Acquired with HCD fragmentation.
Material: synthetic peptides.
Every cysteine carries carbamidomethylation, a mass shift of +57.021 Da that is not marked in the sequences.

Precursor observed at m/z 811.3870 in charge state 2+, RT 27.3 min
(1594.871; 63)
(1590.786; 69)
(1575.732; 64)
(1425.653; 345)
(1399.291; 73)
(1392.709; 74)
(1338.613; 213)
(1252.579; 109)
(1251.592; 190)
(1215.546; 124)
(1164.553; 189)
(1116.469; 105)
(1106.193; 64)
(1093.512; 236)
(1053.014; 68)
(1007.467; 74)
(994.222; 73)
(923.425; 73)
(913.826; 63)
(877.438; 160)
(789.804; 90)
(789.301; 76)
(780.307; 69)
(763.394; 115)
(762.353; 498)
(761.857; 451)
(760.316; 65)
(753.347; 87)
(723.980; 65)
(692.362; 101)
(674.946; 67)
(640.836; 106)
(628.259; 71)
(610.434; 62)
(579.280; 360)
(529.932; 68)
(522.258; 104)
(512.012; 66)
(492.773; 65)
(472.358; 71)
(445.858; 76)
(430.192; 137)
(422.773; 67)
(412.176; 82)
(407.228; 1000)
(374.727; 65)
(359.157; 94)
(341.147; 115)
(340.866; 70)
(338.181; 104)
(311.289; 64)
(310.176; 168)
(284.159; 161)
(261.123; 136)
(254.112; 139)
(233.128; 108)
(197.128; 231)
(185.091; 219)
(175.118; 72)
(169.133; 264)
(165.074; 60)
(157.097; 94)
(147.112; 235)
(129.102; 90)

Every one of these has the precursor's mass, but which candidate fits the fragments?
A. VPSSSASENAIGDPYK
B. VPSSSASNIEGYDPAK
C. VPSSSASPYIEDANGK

Answer: A, VPSSSASENAIGDPYK.

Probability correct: 0.99
Fragment annotation: y3 at 407.228 | y15^2 iso1 at 762.353 | y15^2 at 761.857 | y5 at 579.280 | y14 at 1425.653 | a2 at 169.133 | y10 at 1093.512 | y1 at 147.112 | b2 at 197.128 | int. PS at 185.091 | y13 at 1338.613 | y12 at 1251.592 | y11 at 1164.553 | y2 at 310.176 | b3 at 284.159 | y8 at 877.438 | int. PSSSA at 430.192 | int. PY at 261.123 | b13 at 1215.546 | y7 at 763.394 | int. PY-CO at 233.128 | y4 at 522.258 | y6 at 692.362 | int. PS-CO at 157.097 | int. PSSS at 359.157 | y1-H2O at 129.102 | y15-NH3^2 at 753.347